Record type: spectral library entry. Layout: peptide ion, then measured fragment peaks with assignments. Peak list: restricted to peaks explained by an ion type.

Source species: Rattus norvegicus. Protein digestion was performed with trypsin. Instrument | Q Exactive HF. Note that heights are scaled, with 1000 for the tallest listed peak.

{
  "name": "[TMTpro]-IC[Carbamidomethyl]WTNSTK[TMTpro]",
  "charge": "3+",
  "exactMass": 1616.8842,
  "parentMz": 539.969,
  "ions": [[159.092,697,"imm W"],[174.087,23,"internal NS-CO"],[202.082,37,"internal NS"],[216.098,43,"internal TN"],[305.214,170,"intact tag"],[319.122,27,"internal C[Carbamidomethyl]W-CO"],[347.117,28,"internal C[Carbamidomethyl]W"],[390.304,153,"a1"],[418.298,679,"b1"],[451.320,672,"y1"],[534.359,49,"y2-H2O"],[550.334,123,"a2"],[552.367,406,"y2"],[578.329,1000,"b2"],[621.388,53,"y3-H2O"],[639.399,324,"y3"],[735.433,43,"y4-H2O"],[736.410,443,"a3"],[753.442,244,"y4"],[764.408,277,"b3"],[837.462,101,"y5-NH3"],[847.445,86,"b4-H2O"],[854.490,46,"y5"],[865.456,123,"b4"],[979.499,36,"b5"]]
}
Confidence: very strong, 99%

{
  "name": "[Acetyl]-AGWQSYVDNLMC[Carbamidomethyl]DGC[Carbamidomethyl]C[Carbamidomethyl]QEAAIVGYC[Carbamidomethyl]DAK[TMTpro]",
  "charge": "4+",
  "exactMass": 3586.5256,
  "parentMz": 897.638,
  "ions": [[136.076,436,"imm Y"],[159.092,926,"imm W"],[216.113,163,"internal GW-CO"],[244.108,276,"internal GW"],[276.065,129,"internal C[Carbamidomethyl]D"],[305.214,55,"intact tag"],[315.145,70,"internal WQ"],[320.160,86,"internal VGY"],[329.145,67,"internal VDN"],[329.161,351,"a3"],[343.161,54,"internal DNL"],[347.102,49,"internal C[Carbamidomethyl]DA"],[357.156,481,"b3"],[372.167,85,"internal GWQ"],[418.138,54,"internal C[Carbamidomethyl]QE"],[451.320,702,"y1"],[485.214,132,"b4"],[522.357,664,"y2"],[554.236,267,"b5-H2O"],[572.245,167,"b5"],[637.384,769,"y3"],[717.300,274,"b6-H2O"],[735.309,53,"b6"],[779.404,65,"y4-H2O"],[797.414,850,"y4"],[834.379,92,"b7"],[960.478,286,"y5"],[999.489,58,"y6-H2O"],[1017.500,1000,"y6"],[1116.568,524,"y7"],[1158.516,68,"b10-H2O"],[1176.532,291,"b10"],[1229.651,126,"y8"],[1300.689,80,"y9"],[1371.727,49,"y10"]]
}
Confidence: very strong, 99%

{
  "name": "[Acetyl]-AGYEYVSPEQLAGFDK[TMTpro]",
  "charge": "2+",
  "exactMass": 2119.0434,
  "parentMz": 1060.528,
  "ions": [[120.081,27,"imm F"],[136.076,511,"imm Y"],[185.092,34,"internal SP"],[187.108,24,"internal VS"],[193.097,145,"internal GY-CO"],[221.092,94,"internal GY"],[227.103,65,"internal PE"],[265.118,31,"internal YE-CO"],[293.113,153,"internal YE"],[305.214,48,"intact tag"],[306.145,326,"a3"],[314.135,25,"internal SPE"],[334.140,661,"b3"],[350.135,236,"internal GYE"],[350.171,50,"internal YVS"],[355.161,188,"internal PEQ"],[442.193,77,"internal SPEQ"],[445.171,34,"b4-H2O"],[451.320,344,"y1"],[456.177,25,"internal YEY"],[463.182,1000,"b4"],[468.245,60,"internal PEQL"],[513.198,31,"internal GYEY"],[539.280,32,"internal PEQLA"],[566.347,271,"y2"],[598.251,33,"a5"],[626.246,259,"b5"],[713.415,164,"y3"],[725.314,54,"b6"],[770.437,681,"y4"],[812.343,27,"b7"],[841.473,594,"y5"],[954.558,254,"y6"],[1065.592,71,"y7-NH3"],[1082.617,94,"y7"],[1211.658,60,"y8"],[1290.695,47,"y9-H2O"],[1308.712,541,"y9"],[1377.725,48,"y10-H2O"],[1395.744,445,"y10"],[1494.812,60,"y11"]]
}
Confidence: very strong, 99%

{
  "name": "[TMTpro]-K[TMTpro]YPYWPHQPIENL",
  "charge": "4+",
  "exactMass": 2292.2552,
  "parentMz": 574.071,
  "ions": [[110.071,112,"imm H"],[136.076,129,"imm Y"],[159.092,282,"imm W"],[229.118,93,"y2-NH3"],[246.145,90,"y2"],[305.215,199,"intact tag"],[363.178,211,"internal PHQ"],[900.579,49,"b2"],[1132.701,60,"a4"],[1160.696,636,"b4"],[1318.781,329,"a5"],[1346.776,1000,"b5"],[1415.832,59,"a6"],[1443.828,126,"b6"],[1552.892,218,"a7"],[1580.887,436,"b7"],[1680.951,155,"a8"],[1708.946,701,"b8"],[1805.999,96,"b9"],[1919.082,134,"b10"],[2048.126,91,"b11"]]
}
Confidence: very strong, 99%